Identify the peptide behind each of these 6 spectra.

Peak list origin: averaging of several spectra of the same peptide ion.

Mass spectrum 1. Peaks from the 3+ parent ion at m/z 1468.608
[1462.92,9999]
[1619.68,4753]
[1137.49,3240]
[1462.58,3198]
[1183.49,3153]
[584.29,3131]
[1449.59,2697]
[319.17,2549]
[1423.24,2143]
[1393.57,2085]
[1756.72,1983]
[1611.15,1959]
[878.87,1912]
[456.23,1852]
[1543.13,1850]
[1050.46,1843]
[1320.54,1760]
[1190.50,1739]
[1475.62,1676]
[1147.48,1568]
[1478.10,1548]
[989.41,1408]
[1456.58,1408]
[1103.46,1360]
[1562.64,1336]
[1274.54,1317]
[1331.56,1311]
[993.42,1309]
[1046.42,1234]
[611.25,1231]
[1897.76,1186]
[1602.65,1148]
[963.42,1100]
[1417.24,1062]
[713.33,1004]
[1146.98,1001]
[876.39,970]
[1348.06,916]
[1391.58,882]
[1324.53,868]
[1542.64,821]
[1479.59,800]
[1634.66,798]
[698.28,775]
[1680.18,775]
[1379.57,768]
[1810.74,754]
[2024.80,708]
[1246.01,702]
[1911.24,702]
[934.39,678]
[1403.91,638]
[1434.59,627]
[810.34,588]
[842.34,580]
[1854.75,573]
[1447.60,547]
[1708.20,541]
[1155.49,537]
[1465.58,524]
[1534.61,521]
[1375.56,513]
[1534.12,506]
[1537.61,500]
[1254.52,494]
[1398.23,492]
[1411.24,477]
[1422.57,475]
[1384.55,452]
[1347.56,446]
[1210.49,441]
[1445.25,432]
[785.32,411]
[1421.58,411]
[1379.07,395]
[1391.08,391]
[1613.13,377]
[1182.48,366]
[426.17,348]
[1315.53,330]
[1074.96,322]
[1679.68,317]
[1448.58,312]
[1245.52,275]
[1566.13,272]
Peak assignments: [(319.17, "y3"), (456.23, "y4"), (584.29, "y5"), (713.33, "y6"), (876.39, "y7"), (963.42, "y8"), (1050.46, "y9"), (1137.49, "y10"), (1274.54, "y11"), (1331.56, "y12"), (1475.62, "y14"), (1562.64, "y15"), (1619.68, "y16"), (810.34, "y16++"), (1756.72, "y17"), (878.87, "y17++"), (993.42, "y19++"), (1074.96, "y20++"), (1103.46, "y21++"), (1146.98, "y22++"), (1190.50, "y23++"), (1254.52, "y24++"), (1347.56, "y25++"), (1391.08, "y26++"), (1434.59, "y27++"), (1478.10, "y28++"), (1542.64, "y29++"), (1611.15, "y30++"), (1679.68, "y31++"), (1708.20, "y32++"), (1403.91, "y41+++"), (426.17, "b5"), (611.25, "b7"), (698.28, "b8"), (785.32, "b9"), (842.34, "b10"), (989.41, "b11"), (1046.42, "b12"), (1183.49, "b13"), (1320.54, "b14"), (1449.59, "b15"), (2024.80, "b20"), (1324.53, "b26++"), (1421.58, "b28++"), (1602.65, "y16-NH3"), (934.39, "y18-NH3++"), (1245.52, "y24-H2O++"), (1246.01, "y24-NH3++"), (1534.12, "y29-NH3++"), (1315.53, "b26-H2O++"), (1384.55, "b27-NH3++"), (1456.58, "b29-NH3++"), (1155.49, "a13"), (1462.58, "parent-H2O+++"), (1462.92, "parent-NH3+++"), (1147.48, "y22++ 13C"), (1348.06, "y25++ 13C"), (1391.58, "y26++ 13C"), (1534.61, "y29-NH3++ 13C"), (1543.13, "y29++ 13C"), (1680.18, "y31++ 13C")]
Assignment: HGSGSGQSSGFGHHESSSWQSSGYTQHGSGSGHSSSYEQHGSR
ID confidence: firm, 99%

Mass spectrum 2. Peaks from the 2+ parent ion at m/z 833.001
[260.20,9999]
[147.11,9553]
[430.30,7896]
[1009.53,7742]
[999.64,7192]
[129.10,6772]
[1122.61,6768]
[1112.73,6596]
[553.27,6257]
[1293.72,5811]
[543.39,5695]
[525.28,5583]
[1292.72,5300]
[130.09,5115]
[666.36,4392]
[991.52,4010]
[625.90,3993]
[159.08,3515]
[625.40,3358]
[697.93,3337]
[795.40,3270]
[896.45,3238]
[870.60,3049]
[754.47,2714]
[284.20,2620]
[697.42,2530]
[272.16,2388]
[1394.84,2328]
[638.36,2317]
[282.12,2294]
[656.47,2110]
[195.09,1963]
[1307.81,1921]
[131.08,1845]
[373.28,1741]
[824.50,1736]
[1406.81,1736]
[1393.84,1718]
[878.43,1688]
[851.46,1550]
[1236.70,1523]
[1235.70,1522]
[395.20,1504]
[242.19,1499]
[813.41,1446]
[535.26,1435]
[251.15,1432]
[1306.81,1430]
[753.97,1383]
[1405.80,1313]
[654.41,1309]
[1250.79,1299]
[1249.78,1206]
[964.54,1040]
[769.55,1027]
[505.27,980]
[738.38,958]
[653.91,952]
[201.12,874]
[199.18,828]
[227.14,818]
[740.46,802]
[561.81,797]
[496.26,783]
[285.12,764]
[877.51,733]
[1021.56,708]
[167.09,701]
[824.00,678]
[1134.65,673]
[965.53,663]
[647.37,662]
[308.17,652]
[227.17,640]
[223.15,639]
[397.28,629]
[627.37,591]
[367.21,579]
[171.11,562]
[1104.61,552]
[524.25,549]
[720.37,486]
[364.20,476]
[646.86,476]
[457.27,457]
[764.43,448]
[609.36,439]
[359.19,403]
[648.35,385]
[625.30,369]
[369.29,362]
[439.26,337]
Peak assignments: [(147.11, "y1"), (260.20, "y2"), (373.28, "y3"), (430.30, "y4"), (543.39, "y5"), (656.47, "y6"), (769.55, "y7"), (870.60, "y8"), (999.64, "y9"), (1112.73, "y10"), (1249.78, "y11"), (625.40, "y11++"), (1306.81, "y12"), (653.91, "y12++"), (1393.84, "y13"), (697.42, "y13++"), (753.97, "y14++"), (159.08, "b2"), (272.16, "b3"), (359.19, "b4"), (553.27, "b6"), (666.36, "b7"), (795.40, "b8"), (896.45, "b9"), (1009.53, "b10"), (505.27, "b10++"), (1122.61, "b11"), (561.81, "b11++"), (1235.70, "b12"), (1292.72, "b13"), (646.86, "b13++"), (1405.80, "b14"), (129.10, "y1-H2O"), (130.09, "y1-NH3"), (242.19, "y2-H2O"), (535.26, "b6-H2O"), (648.35, "b7-H2O"), (878.43, "b9-H2O"), (991.52, "b10-H2O"), (496.26, "b10-H2O++"), (1104.61, "b11-H2O"), (131.08, "a2"), (525.28, "a6"), (638.36, "a7"), (824.00, "parent-H2O++"), (167.09, "int(GH-CO)"), (171.11, "int(LG)"), (195.09, "int(GH)"), (199.18, "int(LI-CO)"), (201.12, "int(LS)"), (223.15, "int(HL-CO)"), (227.17, "int(LI)"), (251.15, "int(HL)"), (282.12, "int(SGH)"), (284.20, "int(ILG)"), (308.17, "int(GHL)"), (395.20, "int(LSGH)"), (397.28, "int(LILG)"), (457.27, "int(LETL)"), (625.90, "y11++ 13C"), (647.37, "b13++ 13C"), (654.41, "y12++ 13C"), (697.93, "y13++ 13C"), (1236.70, "b12 13C"), (1250.79, "y11 13C"), (1293.72, "b13 13C"), (1307.81, "y12 13C"), (1394.84, "y13 13C"), (1406.81, "b14 13C")]
Assignment: SALSGHLETLILGLLK
ID confidence: firm, 99%

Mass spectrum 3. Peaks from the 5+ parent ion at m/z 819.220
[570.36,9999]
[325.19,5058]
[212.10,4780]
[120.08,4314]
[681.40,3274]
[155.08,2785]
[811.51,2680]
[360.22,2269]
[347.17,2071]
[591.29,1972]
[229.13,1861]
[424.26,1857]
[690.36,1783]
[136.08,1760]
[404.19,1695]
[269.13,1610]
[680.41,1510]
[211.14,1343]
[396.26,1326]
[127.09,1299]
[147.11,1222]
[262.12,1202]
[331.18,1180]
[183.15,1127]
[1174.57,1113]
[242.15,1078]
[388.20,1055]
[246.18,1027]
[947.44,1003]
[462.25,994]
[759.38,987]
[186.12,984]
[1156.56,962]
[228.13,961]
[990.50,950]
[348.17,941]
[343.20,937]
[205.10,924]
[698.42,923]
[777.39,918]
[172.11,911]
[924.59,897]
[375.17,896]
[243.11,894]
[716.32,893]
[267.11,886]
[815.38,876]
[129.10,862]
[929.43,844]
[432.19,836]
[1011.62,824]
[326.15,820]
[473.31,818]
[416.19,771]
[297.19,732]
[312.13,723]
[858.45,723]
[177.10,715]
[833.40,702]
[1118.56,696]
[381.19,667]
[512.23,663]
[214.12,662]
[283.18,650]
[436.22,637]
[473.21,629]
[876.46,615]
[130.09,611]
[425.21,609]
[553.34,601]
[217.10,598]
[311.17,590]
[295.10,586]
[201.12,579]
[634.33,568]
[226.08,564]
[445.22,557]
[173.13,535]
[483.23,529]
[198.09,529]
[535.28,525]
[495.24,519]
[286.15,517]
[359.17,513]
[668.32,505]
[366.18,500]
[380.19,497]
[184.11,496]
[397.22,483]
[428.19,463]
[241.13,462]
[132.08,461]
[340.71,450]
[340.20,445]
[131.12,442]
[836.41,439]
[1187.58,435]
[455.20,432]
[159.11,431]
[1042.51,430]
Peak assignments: [(147.11, "y1"), (246.18, "y2"), (360.22, "y3"), (473.31, "y4"), (570.36, "y5"), (698.42, "y6"), (811.51, "y7"), (924.59, "y8"), (1011.62, "y9"), (205.10, "b2"), (262.12, "b3"), (833.40, "b10"), (947.44, "b12"), (1174.57, "b15"), (129.10, "y1-H2O"), (130.09, "y1-NH3"), (343.20, "y3-NH3"), (553.34, "y5-NH3"), (681.40, "y6-NH3"), (716.32, "b9-H2O"), (815.38, "b10-H2O"), (929.43, "b12-H2O"), (1042.51, "b13-H2O"), (1156.56, "b15-H2O"), (177.10, "a2"), (212.10, "int(GGP)"), (214.12, "int(GGV)"), (228.13, "int(GGL)"), (269.13, "int(GGPG)"), (311.17, "int(PGGV)"), (325.19, "int(PLN)"), (348.17, "int(HEV-H2O)"), (359.17, "int(FGGP)"), (366.18, "int(HEV)"), (375.17, "int(PGGY)"), (380.19, "int(IHE)"), (416.19, "int(PGGFG)"), (424.26, "int(PLNV)"), (425.21, "int(PGGVGG)"), (462.25, "int(PGGIH)"), (591.29, "int(PGGIHE)"), (120.08, "immonium F"), (136.08, "immonium Y")]
Assignment: FGGFGGPGGVGGLGGPGGFGPGGYPGGIHEVSVNQSLLQPLNVK
ID confidence: good, 90%

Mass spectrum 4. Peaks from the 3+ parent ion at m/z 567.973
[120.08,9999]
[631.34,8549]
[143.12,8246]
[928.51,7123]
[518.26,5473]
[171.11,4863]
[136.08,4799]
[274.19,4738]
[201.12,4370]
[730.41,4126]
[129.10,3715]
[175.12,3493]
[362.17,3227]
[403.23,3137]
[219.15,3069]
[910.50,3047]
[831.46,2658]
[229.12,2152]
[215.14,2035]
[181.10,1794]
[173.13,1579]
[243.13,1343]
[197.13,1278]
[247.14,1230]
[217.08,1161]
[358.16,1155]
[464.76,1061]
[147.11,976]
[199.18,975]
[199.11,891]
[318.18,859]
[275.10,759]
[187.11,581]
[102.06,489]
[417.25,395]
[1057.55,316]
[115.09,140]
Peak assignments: [(175.12, "y1"), (274.19, "y2"), (403.23, "y3"), (518.26, "y4"), (631.34, "y5"), (730.41, "y6"), (831.46, "y7"), (928.51, "y8"), (464.76, "y8++"), (1057.55, "y9"), (171.11, "b2"), (318.18, "b3"), (417.25, "b4"), (910.50, "y8-H2O"), (143.12, "a2"), (173.13, "int(TV-CO)"), (181.10, "int(PT-H2O)"), (199.11, "int(PT)"), (201.12, "int(TV)"), (215.14, "int(LE-CO)"), (219.15, "int(VF-CO)"), (229.12, "int(DL)"), (243.13, "int(LE)"), (247.14, "int(VF)"), (358.16, "int(DLE)"), (362.17, "int(FVD)"), (102.06, "immonium E"), (120.08, "immonium F")]
Assignment: AVFVDLEPTVIDEVR
ID confidence: good, 85%
Alternative assignments: AVFVDLEPTVLDEVR, speculative, 15%

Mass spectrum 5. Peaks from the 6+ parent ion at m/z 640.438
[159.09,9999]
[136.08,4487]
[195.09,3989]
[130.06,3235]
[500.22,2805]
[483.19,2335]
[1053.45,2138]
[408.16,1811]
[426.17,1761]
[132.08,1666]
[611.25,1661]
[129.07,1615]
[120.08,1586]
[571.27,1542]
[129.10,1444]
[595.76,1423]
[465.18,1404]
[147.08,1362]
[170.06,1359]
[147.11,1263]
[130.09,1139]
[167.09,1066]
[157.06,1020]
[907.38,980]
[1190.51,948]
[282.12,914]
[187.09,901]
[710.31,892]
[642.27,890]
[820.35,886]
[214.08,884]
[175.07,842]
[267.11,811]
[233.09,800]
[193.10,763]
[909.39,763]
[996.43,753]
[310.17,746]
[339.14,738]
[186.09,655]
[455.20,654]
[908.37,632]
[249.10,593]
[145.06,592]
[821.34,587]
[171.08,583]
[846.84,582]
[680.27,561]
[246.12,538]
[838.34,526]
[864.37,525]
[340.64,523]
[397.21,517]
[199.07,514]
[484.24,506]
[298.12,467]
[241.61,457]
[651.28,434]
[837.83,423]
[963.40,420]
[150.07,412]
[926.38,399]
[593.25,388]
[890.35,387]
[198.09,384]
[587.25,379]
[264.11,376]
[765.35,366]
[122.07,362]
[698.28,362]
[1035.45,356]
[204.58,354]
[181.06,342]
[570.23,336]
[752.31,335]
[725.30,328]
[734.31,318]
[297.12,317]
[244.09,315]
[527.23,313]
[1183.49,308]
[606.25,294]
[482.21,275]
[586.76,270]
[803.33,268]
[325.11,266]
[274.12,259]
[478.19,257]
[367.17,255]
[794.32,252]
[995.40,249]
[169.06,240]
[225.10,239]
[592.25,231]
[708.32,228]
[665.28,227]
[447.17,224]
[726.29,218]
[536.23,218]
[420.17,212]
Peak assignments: [(147.11, "y1"), (310.17, "y2"), (397.21, "y3"), (484.24, "y4"), (571.27, "y5"), (708.32, "y6"), (765.35, "y7"), (909.39, "y9"), (455.20, "y9++"), (996.43, "y10"), (1053.45, "y11"), (527.23, "y11++"), (1190.51, "y12"), (595.76, "y12++"), (710.31, "y14++"), (820.35, "y16++"), (907.38, "y18++"), (195.09, "b2"), (282.12, "b3"), (339.14, "b4"), (426.17, "b5"), (483.19, "b6"), (611.25, "b7"), (698.28, "b8"), (1183.49, "b13"), (592.25, "b13++"), (725.30, "b15++"), (129.10, "y1-H2O"), (130.09, "y1-NH3"), (147.08, "y2-NH3++"), (1035.45, "y11-H2O"), (586.76, "y12-H2O++"), (587.25, "y12-NH3++"), (651.28, "y13-NH3++"), (264.11, "b3-H2O"), (408.16, "b5-H2O"), (204.58, "b5-H2O++"), (465.18, "b6-H2O"), (233.09, "b6-H2O++"), (593.25, "b7-H2O"), (297.12, "b7-H2O++"), (680.27, "b8-H2O"), (340.64, "b8-H2O++"), (803.33, "b17-H2O++"), (846.84, "b18-H2O++"), (167.09, "a2"), (145.06, "int(GS)"), (157.06, "int(SS-H2O)"), (175.07, "int(SS)"), (186.09, "int(GQ)"), (225.10, "int(HS)"), (246.12, "int(SW-CO)"), (249.10, "int(HE-H2O)"), (267.11, "int(HE)"), (274.12, "int(SW)"), (367.17, "int(TQH)"), (120.08, "immonium F"), (136.08, "immonium Y"), (159.09, "immonium W")]
Assignment: HGSGSGQSSGFGHHESSSWQSSGYTQHGSGSGHSSSYK
ID confidence: firm, 99%

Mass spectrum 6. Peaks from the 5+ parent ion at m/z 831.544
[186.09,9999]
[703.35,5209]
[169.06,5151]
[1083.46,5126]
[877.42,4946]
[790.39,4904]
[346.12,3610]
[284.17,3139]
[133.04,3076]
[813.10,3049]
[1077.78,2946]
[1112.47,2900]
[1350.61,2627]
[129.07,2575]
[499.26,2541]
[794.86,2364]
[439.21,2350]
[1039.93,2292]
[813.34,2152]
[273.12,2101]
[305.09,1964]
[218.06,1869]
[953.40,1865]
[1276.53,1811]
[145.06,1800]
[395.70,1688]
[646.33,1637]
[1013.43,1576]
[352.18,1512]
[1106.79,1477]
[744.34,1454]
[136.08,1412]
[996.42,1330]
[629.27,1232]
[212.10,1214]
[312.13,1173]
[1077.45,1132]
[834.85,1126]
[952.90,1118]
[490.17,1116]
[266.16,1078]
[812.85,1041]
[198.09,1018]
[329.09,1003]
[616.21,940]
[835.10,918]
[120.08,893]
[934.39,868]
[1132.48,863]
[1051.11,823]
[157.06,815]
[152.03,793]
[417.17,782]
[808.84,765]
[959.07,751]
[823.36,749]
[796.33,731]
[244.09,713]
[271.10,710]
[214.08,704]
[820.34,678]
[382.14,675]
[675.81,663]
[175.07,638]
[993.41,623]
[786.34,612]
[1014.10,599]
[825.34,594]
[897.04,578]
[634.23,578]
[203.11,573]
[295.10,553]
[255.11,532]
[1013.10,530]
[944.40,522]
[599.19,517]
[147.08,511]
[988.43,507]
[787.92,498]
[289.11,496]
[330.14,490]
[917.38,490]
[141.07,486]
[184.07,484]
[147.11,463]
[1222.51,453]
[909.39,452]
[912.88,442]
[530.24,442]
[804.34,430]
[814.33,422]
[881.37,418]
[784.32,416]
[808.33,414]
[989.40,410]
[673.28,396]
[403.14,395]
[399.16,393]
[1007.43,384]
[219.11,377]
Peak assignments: [(147.11, "y1"), (284.17, "y2"), (499.26, "y4"), (646.33, "y5"), (703.35, "y6"), (352.18, "y6++"), (790.39, "y7"), (395.70, "y7++"), (877.42, "y8"), (439.21, "y8++"), (1350.61, "y14"), (675.81, "y14++"), (744.34, "y15++"), (794.86, "y16++"), (530.24, "y16+++"), (909.39, "y18++"), (996.42, "y20++"), (1039.93, "y21++"), (1132.48, "y23++"), (1276.53, "y27++"), (897.04, "y28+++"), (1013.10, "y31+++"), (1051.11, "y32+++"), (1083.46, "y33+++"), (1112.47, "y34+++"), (186.09, "b2"), (346.12, "b3"), (403.14, "b4"), (490.17, "b5"), (634.23, "b7"), (266.16, "y2-H2O"), (786.34, "y16-NH3++"), (944.40, "y19-NH3++"), (169.06, "b2-NH3"), (329.09, "b3-NH3"), (616.21, "b7-H2O"), (145.06, "int(GS)"), (147.08, "int(SS-CO)"), (157.06, "int(SS-H2O)"), (175.07, "int(SS)"), (212.10, "int(PN)"), (218.06, "int(C[Carbamidomethyl]G)"), (255.11, "int(SGQ-H2O)"), (271.10, "int(SSN-H2O)"), (273.12, "int(SGQ)"), (289.11, "int(SSN)"), (305.09, "int(C[Carbamidomethyl]GS)"), (330.14, "int(GSGQ)"), (120.08, "immonium F"), (133.04, "immonium C(cam)"), (136.08, "immonium Y"), (1013.43, "y31+++ 13C")]
Assignment: GQC[Carbamidomethyl]GSGSGQSPNYGQHGSGSGQSSSNDTHGSGSGQSSGFSQHK
ID confidence: firm, 99%

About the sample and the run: Taxonomy: Homo sapiens. The data were collected using HCD fragmentation.